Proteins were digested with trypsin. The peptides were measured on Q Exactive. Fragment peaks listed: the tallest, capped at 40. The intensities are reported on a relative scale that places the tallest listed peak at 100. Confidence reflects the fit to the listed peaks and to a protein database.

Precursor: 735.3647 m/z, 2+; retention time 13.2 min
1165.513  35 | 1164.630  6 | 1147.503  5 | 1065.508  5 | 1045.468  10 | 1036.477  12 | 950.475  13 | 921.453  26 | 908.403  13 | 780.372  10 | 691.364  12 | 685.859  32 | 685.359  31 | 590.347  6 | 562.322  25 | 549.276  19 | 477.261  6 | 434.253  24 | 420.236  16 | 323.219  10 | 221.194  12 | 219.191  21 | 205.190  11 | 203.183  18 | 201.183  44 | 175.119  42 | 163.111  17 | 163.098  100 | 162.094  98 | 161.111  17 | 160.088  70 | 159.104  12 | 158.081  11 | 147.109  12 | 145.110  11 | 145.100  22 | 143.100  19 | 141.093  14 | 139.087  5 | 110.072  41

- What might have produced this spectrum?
  (itraq8)-EDTEEHHLR, probability 99%

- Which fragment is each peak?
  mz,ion
175.119,y1 +R
562.322,y4 +HHL
691.364,y5 +E
921.453,y7 +TE
1036.477,y8 +D
434.253,b1 +(itraq8)-E
549.276,b2 +D
908.403,b5 +TEE
1045.468,b6 +H
110.072,immonium H

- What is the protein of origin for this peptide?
  Heterogeneous nuclear ribonucleoprotein A1 (HNRNPA1, P09651), residues 114 to 122 (other genes whose proteins hold it: 3).